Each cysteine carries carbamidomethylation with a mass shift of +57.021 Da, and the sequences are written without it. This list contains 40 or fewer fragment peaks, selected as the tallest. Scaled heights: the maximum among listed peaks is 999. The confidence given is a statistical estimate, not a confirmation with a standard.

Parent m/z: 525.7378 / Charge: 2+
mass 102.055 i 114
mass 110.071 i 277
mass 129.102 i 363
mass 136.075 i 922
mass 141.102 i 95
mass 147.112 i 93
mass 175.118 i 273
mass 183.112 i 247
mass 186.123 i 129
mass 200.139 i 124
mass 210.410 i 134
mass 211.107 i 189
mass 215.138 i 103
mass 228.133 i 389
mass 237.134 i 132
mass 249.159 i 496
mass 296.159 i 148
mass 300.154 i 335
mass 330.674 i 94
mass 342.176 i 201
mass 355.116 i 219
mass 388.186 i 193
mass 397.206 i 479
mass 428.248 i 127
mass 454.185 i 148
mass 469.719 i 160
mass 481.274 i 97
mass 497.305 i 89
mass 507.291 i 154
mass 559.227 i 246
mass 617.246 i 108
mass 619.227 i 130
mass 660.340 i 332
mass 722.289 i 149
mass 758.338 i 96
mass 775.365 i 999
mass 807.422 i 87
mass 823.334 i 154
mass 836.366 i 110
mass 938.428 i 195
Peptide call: LNTYGCHVS
Estimated confidence: 99%
Modifications: only the fixed ones; Monoisotopic mass: 1049.4600 Da; Explained intensity: 33%; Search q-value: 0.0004; Measured neutral mass: 1049.461 Da; Termini: one end was not made by the enzyme
Fragment matches: 136.075: imm Y, 228.133: b2, 110.071: imm H, 559.227: y5, 355.116: internal GCH, 342.176: y3, 211.107: b2-NH3, 823.334: y7, 722.289: y6, 454.185: internal GCHV, 200.139: a2

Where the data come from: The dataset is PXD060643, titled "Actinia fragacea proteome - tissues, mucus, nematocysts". The biological source of the sample is Actinia fragacea. enzyme=trypsin. Tandem mass spectra were obtained on Q Exactive HF.